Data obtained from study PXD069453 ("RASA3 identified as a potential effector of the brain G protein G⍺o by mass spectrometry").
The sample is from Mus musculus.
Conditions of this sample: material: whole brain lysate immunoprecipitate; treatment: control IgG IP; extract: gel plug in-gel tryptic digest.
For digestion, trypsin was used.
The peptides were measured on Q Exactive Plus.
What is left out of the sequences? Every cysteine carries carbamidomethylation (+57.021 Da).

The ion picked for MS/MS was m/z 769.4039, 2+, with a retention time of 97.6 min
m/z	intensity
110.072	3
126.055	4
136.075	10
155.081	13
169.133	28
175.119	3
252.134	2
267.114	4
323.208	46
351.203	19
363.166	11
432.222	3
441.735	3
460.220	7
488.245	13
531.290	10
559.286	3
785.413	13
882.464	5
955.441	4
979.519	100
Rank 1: (pyro)-QPPGPVPPPSLPSER
ID confidence: high, 99%
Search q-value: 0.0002; Protein: ARF GTPase-activating protein GIT1 (Git1, Q68FF6); Protein's organism: Mus musculus; Observed mass: 1536.793 Da; Residues whose order the peaks leave open: Q1-G4, P9-L11, P12-E14
Annotated peaks:
110.072	3	?
126.055	4	?
136.075	10	?
155.081	13	int(PG)
169.133	28	?
175.119	3	y1
252.134	2	int(PPG)
267.114	4	?
323.208	46	?
351.203	19	int(PGPV)
363.166	11	b4
432.222	3	a5
441.735	3	y8++
460.220	7	b5
488.245	13	y4
531.290	10	y10-NH3++
559.286	3	b6
785.413	13	y7
882.464	5	y8
955.441	4	?
979.519	100	y9